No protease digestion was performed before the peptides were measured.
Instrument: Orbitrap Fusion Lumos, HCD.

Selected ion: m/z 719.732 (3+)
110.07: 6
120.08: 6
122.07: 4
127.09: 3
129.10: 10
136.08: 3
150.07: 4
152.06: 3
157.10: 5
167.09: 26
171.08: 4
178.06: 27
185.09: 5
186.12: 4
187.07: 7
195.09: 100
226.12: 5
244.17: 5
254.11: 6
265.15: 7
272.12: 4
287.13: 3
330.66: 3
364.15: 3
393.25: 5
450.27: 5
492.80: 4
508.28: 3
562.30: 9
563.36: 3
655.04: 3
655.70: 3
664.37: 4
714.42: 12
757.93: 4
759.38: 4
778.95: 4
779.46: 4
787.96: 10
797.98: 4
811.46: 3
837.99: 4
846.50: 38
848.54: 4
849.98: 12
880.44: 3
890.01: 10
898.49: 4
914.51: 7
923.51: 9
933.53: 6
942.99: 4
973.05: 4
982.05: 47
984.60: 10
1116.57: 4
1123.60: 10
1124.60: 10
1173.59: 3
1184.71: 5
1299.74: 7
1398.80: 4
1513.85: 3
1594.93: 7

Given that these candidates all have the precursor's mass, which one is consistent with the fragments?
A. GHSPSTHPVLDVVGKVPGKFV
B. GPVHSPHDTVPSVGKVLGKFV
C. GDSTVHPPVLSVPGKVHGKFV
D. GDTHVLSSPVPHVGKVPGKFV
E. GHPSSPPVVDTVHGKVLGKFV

The answer is E. b and y ions matched: 7 for A, 4 for B, 3 for C, 3 for D and 18 for E.

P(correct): 0.99
Explained peaks: 265.15 -> y2, 393.25 -> y3, 450.27 -> y4, 563.36 -> y5, 984.60 -> y9, 492.80 -> y9^2, 1184.71 -> y11, 1299.74 -> y12, 1398.80 -> y13, 1594.93 -> y15, 846.50 -> y16^2, 890.01 -> y17^2, 933.53 -> y18^2, 982.05 -> y19^2, 655.04 -> y19^3, 195.09 -> b2, 330.66 -> b7^2, 759.38 -> b8, 1173.59 -> b12, 837.99 -> y16-17^2, 973.05 -> y19-18^2, 167.09 -> a2, 157.10 -> internal PS-28, 185.09 -> internal PS, 186.12 -> internal GK, 254.11 -> internal PSS-18, 272.12 -> internal PSS, 508.28 -> internal PPVVD, 110.07 -> Imm-H, 120.08 -> Imm-F